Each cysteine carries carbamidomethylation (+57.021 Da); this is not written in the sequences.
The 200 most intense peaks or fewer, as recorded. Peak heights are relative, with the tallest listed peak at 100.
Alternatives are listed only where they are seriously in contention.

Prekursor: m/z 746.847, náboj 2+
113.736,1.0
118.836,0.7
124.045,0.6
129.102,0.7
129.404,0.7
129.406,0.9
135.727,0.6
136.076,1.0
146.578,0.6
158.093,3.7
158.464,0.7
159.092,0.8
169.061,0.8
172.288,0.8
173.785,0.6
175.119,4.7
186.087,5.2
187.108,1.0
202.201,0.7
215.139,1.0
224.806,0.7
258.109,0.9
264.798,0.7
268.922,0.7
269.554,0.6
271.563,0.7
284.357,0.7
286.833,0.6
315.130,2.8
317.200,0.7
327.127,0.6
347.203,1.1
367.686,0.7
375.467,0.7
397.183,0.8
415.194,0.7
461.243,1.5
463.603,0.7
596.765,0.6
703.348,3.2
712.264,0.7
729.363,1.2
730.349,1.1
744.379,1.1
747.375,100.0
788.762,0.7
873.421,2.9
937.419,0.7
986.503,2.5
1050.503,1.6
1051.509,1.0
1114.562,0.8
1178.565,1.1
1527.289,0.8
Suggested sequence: NAEQLEQWM[+15.9949]ATR
Probability: 99%
Intensity explained: 19%
Backbone bonds with an ion: 6 of 11
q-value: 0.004
Neutral mass: 1491.679 Da
Assignments:
b2	186.087
y1	175.119
a2	158.093
y7-CH4SO	873.421
b3	315.130
y8-CH4SO	986.503
y8	1050.503
y6-CH4SO	744.379
y9	1178.565
y3	347.203
y8 iso1	1051.509
y9-CH4SO	1114.562
b2-NH3	169.061
W immonium	159.092
y7	937.419

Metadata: The protease here was trypsin. What were the spectra measured on? Q Exactive.